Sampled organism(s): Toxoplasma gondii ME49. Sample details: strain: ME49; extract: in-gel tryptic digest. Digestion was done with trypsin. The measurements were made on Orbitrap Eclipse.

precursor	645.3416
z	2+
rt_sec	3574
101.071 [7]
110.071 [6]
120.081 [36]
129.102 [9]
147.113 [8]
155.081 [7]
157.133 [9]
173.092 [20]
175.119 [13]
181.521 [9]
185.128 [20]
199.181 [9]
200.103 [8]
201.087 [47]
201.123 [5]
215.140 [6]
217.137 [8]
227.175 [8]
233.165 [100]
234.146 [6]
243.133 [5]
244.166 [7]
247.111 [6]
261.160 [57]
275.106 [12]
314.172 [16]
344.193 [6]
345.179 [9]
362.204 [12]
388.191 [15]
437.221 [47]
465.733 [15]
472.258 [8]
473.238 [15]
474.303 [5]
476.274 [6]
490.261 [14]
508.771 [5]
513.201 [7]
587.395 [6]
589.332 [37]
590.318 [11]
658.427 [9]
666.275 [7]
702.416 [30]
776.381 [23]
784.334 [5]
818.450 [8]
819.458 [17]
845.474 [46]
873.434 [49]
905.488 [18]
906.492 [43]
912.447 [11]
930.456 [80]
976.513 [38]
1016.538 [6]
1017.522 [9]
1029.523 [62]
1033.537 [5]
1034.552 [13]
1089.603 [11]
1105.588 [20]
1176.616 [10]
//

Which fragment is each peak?
147.113 (y1 +K); 476.274 (y4 +DLT); 590.318 (y5 +N); 776.381 (y7 +GE); 873.434 (y8 +P); 437.221 (y8²⁺); 930.456 (y9 +G); 465.733 (y9²⁺); 1029.523 (y10 +V); 261.160 (b2 +FI); 129.102 (y1-H2O); 912.447 (y9-H2O); 233.165 (a2); 155.081 (GP internal); 215.140 (LT internal); 120.081 (F immonium)

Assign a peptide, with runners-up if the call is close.
FIVGPGENDLTK
Reliability: 99%

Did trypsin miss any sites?
None.

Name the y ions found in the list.
y1, y4, y5, y7, y8, y9 and y10.

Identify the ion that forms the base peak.
Ion: a2. m/z: 233.165. Corresponds to the first 2 residues (FI), charge 1+, minus CO.

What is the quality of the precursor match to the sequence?
Computed m/z 645.3404, giving +1.8 ppm error.